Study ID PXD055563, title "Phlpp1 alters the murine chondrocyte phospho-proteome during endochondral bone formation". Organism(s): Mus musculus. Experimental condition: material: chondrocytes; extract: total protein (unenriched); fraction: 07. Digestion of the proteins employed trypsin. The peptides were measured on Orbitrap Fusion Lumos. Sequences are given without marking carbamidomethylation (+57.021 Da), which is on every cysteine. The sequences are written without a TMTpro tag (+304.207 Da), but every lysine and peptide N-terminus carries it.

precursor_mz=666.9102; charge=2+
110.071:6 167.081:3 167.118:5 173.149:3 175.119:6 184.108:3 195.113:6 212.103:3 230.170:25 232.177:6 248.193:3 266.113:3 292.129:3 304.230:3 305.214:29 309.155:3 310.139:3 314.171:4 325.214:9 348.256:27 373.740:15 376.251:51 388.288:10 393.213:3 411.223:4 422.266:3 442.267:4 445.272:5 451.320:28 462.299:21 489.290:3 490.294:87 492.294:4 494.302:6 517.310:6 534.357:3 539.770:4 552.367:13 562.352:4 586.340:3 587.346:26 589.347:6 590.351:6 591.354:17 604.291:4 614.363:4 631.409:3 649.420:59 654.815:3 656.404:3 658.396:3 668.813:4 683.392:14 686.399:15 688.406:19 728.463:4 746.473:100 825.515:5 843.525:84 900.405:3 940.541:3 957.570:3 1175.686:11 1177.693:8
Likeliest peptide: ANPPPTK
Probability correct: 99%
Elemental formula: C48[13C]14H103N11[15N]4O16
Calculated mass: 1331.8058 Da
Backbone bonds with an ion: 6 of 6
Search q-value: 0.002
Protein: Treacle protein (Tcof1, O08784)
Protein positions: 692-698
Organism: Mus musculus
Order not fixed by the main ion series: none
Peaks accounted for: y1+ 451.320; y2+ 552.367; y3+ 649.420; y4+ 746.473; y4++ 373.740; y5+ 843.525; y5++ 422.266; y6+ 957.570; b1+ 376.251; b2+ 490.294; b3+ 587.346; y2-H2O+ 534.357; y3-H2O+ 631.409; y4-H2O+ 728.463; y5-H2O+ 825.515; y6-NH3+ 940.541; a1+ 348.256; a2+ 462.299; precursor-NH3++ 658.396; int PP-CO 167.118; int NP-CO 184.108; int PP 195.113; int NP 212.103; int NPP 309.155; int PPPT 393.213; tag ion 305.214